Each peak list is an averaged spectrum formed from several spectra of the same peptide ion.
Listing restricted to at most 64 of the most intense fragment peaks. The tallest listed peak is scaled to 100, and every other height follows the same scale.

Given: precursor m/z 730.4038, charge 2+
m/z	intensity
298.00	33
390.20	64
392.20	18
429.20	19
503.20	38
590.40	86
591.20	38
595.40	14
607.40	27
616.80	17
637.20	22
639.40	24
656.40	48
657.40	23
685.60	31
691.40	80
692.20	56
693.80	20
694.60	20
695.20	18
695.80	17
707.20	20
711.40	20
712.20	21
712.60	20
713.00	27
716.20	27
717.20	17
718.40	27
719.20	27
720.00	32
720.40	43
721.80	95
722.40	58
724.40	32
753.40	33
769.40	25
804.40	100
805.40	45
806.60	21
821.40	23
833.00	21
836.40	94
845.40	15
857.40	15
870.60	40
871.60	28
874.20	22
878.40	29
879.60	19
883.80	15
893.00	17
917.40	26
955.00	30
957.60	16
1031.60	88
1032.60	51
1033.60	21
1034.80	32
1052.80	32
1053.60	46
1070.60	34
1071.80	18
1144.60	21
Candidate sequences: {"DSLINIITSLDQK": "secure, 99%"}
Mods: none | Elemental formula: C63H110N16O23 | Bonds covered: 7 of 12 | Residues the ladder does not order: D1-L3, N5-I6, D11-K13
Ions assigned: 390.20 is y3; 503.20 is y4; 590.40 is y5; 691.40 is y6; 804.40 is y7; 1031.60 is y9; 1144.60 is y10; 429.20 is b4; 656.40 is b6; 769.40 is b7; 870.60 is b8; 957.60 is b9; 1070.60 is b10; 639.40 is b6-NH3; 721.80 is precursor-H2O++; 657.40 is b6 isotope; 805.40 is y7 isotope; 871.60 is b8 isotope; 1032.60 is y9 isotope

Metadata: Taxonomy: Danio rerio. These are CID spectra. MS2 resolution: low (0.5 m/z tolerance).